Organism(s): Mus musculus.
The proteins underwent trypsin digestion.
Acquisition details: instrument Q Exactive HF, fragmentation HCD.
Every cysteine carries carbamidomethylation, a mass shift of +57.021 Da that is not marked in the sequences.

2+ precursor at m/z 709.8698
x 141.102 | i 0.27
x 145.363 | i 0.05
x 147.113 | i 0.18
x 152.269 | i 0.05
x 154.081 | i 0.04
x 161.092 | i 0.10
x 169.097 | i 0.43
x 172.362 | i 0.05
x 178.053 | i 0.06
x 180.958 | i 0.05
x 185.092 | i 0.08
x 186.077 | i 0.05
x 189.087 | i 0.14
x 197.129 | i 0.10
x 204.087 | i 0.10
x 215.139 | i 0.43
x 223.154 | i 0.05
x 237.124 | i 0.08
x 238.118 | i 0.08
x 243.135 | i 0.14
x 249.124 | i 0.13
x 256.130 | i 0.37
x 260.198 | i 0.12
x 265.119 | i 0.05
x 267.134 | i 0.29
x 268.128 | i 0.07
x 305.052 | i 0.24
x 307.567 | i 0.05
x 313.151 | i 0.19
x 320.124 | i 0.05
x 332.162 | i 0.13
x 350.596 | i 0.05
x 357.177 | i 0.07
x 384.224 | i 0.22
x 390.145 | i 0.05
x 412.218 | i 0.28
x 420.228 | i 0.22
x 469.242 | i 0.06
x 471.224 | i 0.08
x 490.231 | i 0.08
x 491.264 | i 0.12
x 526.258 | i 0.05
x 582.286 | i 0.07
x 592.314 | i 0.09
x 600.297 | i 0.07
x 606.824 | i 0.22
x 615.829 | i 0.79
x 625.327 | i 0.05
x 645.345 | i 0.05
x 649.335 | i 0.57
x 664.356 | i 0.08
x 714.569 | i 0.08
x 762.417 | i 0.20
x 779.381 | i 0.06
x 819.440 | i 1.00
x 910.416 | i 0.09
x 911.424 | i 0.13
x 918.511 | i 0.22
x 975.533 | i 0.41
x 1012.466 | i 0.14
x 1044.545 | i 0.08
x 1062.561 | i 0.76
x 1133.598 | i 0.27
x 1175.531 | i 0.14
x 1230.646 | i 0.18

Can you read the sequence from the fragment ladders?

The precursor ion at m/z 709.8698 carries charge 2+, so its neutral mass is 1417.725 Da.

For the y series, read from the C-terminus and start from water plus a proton (19.018):
y1 147.113: +128.095 = K
y2 260.198: +113.085 = L/I
y3 420.228: +160.030 = C(+57.02)
y4 491.264: +71.036 = A
y5 592.314: +101.050 = T
y6 649.335: +57.021 = G
y7 762.417: +113.082 = L/I
y8 819.440: +57.023 = G
y9 918.511: +99.071 = V
y10 975.533: +57.022 = G
y11 1062.561: +87.028 = S
y12 1133.598: +71.037 = A
y13 1230.646: +97.048 = P
Last y ion to MH+: 188.09 = a gap consistent with S + T

Start at 1.007 (a proton) and follow the b series from the N-terminus:
b2 189.087: +188.080 = a gap consistent with G + M, or S + T
b4 357.177: +168.090 = a gap consistent with A + P
b(n) 600.297: +243.120 = a gap consistent with D + K, or G + W, or R + S

Reading, N- to C-terminus: {188.080}PASGVGLGTACLK (unresolved stretches are given as masses). Leu and Ile weigh the same, so both are written L.

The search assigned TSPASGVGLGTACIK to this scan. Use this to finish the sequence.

Gap 188.080 -> TS (188.080)
Peptide mass: 1417.724 Da (calculated).

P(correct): 99%
Identified fragments:
- y8, 819.440
- y13^2, 615.829
- y11, 1062.561
- y6, 649.335
- int PA, 169.097
- y10, 975.533
- int SPA, 256.130
- int PASGV, 412.218
- int PA-CO, 141.102
- y12, 1133.598
- y9, 918.511
- y3, 420.228
- y13-H2O^2, 606.824
- y7, 762.417
- int PASG, 313.151
- y1, 147.113
- y13, 1230.646
- b2, 189.087
- y4, 491.264
- y2, 260.198
- a2, 161.092
- y5, 592.314
- int SPA-H2O, 238.118
- y11-H2O, 1044.545
- int SP, 185.092
- b7-H2O, 582.286
- b4, 357.177
- b3-H2O, 268.128
- b7, 600.297
- int PASGVG, 469.242
- int GTAC, 390.145